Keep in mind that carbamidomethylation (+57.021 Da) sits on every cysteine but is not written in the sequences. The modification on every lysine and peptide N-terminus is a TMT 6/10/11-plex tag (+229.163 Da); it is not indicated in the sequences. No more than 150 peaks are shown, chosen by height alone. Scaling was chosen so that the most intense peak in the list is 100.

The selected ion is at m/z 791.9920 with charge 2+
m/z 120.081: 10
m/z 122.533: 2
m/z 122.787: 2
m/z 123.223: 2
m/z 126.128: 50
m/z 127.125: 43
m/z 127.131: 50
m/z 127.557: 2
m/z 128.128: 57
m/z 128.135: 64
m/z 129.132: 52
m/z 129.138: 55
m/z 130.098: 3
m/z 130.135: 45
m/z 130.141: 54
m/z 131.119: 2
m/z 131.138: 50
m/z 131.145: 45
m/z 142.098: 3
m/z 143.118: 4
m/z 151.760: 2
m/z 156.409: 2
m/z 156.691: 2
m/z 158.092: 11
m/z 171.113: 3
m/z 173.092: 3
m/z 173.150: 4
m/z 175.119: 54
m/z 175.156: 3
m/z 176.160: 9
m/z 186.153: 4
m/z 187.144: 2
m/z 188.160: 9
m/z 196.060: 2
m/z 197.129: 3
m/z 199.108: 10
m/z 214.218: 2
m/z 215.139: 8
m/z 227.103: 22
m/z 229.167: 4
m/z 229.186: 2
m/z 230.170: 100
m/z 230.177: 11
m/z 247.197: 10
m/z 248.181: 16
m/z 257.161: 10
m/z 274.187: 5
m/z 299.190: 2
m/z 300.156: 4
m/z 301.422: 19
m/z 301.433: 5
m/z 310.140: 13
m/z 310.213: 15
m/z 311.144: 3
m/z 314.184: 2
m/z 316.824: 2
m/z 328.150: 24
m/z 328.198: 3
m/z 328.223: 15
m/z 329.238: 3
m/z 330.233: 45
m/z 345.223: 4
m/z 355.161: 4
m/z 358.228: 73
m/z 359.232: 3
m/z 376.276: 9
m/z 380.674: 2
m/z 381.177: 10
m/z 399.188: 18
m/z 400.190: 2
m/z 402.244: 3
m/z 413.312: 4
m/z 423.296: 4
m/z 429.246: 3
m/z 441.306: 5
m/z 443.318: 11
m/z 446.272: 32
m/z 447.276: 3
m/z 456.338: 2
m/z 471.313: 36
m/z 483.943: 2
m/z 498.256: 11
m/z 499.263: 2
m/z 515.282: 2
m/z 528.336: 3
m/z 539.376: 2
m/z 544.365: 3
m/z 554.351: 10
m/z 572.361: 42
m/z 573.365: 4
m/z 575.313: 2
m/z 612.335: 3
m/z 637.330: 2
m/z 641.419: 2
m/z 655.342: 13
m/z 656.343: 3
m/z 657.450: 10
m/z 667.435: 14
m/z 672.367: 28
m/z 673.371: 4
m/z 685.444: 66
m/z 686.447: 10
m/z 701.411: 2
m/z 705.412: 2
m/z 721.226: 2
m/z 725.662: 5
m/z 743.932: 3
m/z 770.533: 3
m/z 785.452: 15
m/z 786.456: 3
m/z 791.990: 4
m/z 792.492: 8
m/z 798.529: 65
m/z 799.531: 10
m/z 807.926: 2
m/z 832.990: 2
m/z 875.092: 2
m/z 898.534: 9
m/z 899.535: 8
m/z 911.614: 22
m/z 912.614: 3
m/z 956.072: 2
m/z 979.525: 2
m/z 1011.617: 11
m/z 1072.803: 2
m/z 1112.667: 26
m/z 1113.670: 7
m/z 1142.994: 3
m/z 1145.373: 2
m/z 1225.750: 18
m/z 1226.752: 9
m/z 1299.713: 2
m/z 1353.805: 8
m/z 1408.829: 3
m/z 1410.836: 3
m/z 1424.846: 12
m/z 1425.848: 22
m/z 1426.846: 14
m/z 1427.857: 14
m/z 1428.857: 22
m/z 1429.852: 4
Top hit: QLTLLIPETAVR
Posterior probability: 99%
Runners-up: n/a
Precursor mass error: +2.4 ppm
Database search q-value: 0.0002
Taxon: Mus musculus
Order taken from the database: none
Assigned peaks: [(175.119, "y1 +R"), (274.187, "y2 +V"), (345.223, "y3 +A"), (446.272, "y4 +T"), (575.313, "y5 +E"), (672.367, "y6 +P"), (785.452, "y7 +I"), (898.534, "y8 +L"), (1011.617, "y9 +L"), (1112.667, "y10 +T"), (1225.750, "y11 +L"), (358.228, "b1 +Q"), (471.313, "b2 +L"), (572.361, "b3 +T"), (685.444, "b4 +L"), (798.529, "b5 +L"), (911.614, "b6 +I"), (158.092, "y1-NH3"), (257.161, "y2-NH3"), (328.198, "y3-NH3"), (429.246, "y4-NH3"), (655.342, "y6-NH3"), (554.351, "b3-H2O"), (667.435, "b4-H2O"), (330.233, "a1"), (443.318, "a2"), (544.365, "a3"), (657.450, "a4"), (770.533, "a5"), (791.990, "precursor²⁺"), (143.118, "int(AV-CO)"), (171.113, "int(AV)"), (173.092, "int(TA)"), (187.144, "int(LT-CO)"), (197.129, "int(LT-H2O)"), (199.108, "int(PE-CO)"), (215.139, "int(LT)"), (227.103, "int(PE)"), (310.140, "int(PET-H2O)"), (310.213, "int(LTL-H2O)"), (328.150, "int(PET)"), (328.223, "int(LTL)"), (399.188, "int(PETA)"), (441.306, "int(LTLL)"), (498.256, "int(PETAV)"), (230.170, "tag ion"), (126.128, "tag reporter"), (127.125, "tag reporter"), (127.131, "tag reporter"), (128.128, "tag reporter"), (128.135, "tag reporter"), (129.132, "tag reporter"), (129.138, "tag reporter"), (130.135, "tag reporter"), (130.141, "tag reporter"), (131.138, "tag reporter"), (131.145, "tag reporter"), (311.144, "int(PET-H2O) M+1"), (359.232, "b1 M+1"), (400.190, "int(PETA) M+1"), (447.276, "y4 M+1"), (499.263, "int(PETAV) M+1"), (573.365, "b3 M+1"), (656.343, "y6-NH3 M+1"), (673.371, "y6 M+1"), (686.447, "b4 M+1"), (786.456, "y7 M+1"), (792.492, "precursor²⁺ M+1"), (799.531, "b5 M+1"), (899.535, "y8 M+1"), (912.614, "b6 M+1"), (1113.670, "y10 M+1"), (1226.752, "y11 M+1")]

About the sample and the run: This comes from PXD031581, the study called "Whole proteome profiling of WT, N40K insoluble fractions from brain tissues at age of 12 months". The sample analysed here came from Mus musculus. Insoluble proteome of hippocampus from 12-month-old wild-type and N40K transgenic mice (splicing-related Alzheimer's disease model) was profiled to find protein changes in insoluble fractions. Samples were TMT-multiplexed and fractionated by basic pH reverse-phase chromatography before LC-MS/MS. Sample details: run type: fraction series; material: hippocampus; time: 12 months of age; extract: RIPA-insoluble fraction (8 M urea, 2% SDS); tmt mix: wild type and N40K transgenic; fraction: 25. The digesting enzyme was trypsin. Instrument: Q Exactive HF; fragmentation: HCD.